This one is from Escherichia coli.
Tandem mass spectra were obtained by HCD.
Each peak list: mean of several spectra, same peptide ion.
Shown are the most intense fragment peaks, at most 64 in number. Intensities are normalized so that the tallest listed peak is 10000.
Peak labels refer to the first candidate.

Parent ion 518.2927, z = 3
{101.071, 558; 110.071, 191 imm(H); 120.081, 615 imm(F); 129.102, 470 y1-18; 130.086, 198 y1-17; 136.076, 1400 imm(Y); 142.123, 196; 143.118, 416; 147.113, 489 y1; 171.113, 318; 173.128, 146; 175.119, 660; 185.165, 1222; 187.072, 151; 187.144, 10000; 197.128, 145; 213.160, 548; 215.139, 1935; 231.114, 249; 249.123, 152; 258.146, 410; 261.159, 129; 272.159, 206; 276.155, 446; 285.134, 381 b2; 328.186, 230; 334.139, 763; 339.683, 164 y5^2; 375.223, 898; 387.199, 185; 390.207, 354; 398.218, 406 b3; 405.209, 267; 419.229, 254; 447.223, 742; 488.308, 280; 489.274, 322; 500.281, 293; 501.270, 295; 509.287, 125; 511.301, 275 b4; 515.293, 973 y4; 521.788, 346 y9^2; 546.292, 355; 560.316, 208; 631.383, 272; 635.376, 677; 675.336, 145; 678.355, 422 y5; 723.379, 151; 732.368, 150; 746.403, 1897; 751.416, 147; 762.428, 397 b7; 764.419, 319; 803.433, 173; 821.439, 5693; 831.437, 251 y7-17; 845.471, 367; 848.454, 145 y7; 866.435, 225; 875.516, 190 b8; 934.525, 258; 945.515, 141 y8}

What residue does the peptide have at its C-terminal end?
Lysine, symbol K.

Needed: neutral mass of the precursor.
That works out to 1551.856 Da: (m/z − 1.00728) × 3.

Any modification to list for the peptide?
No, none.

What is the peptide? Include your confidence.
FHILPPGIYPDRK (prob. 0.99)

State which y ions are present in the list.
y1, y4, y5, y7, y8 and y9.